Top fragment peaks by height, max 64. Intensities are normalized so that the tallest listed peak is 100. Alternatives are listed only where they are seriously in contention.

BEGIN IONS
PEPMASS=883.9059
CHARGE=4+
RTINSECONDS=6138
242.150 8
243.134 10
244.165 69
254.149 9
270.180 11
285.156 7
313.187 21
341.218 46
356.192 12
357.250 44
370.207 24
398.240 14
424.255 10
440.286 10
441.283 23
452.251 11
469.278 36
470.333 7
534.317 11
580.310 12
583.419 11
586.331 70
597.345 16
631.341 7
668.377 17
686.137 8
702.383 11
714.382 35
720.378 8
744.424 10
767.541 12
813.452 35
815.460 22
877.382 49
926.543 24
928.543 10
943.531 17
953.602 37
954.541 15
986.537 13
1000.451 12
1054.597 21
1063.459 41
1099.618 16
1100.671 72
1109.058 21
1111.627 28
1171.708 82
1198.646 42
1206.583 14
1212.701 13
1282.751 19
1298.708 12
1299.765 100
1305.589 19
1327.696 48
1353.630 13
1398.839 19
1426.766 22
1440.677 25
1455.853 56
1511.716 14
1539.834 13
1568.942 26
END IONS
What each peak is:
534.32 y_4
720.38 y_6 +AD
1206.58 y_10
1353.63 y_11 +F
1440.68 y_12 +S
1511.72 y_13 +A
1000.45 y_17^2
877.38 b_7
1063.46 b_8 +W
1305.59 b_10 +IE
631.34 y_5-H2O
815.46 y_7-H2O
What it could be:
* HYNLGEYWIEVEMEDLASFDEELADHLHK, probability 0.90
Mods: none | Theoretical neutral mass: 3531.5929 Da | Backbone bonds with an ion: 10 of 28 | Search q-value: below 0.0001 | Source protein: DNA replication licensing factor MCM5 (Mcm5, P49718) | Measured neutral mass: 3531.594 Da | Order not fixed by the main ion series: H1-Y7, I9-E10, V11-E12, M13-L16, D20-L23, A24-D25, H26-K29

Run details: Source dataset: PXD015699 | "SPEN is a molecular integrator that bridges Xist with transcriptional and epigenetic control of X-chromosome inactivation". The biological material was derived from Mus musculus. Recorded for this sample: material: nuclear extract; extract: GFP-trap immunoprecipitate. Enzyme used for proteolysis: trypsin. Instrument and fragmentation method: Q Exactive HF-X, HCD.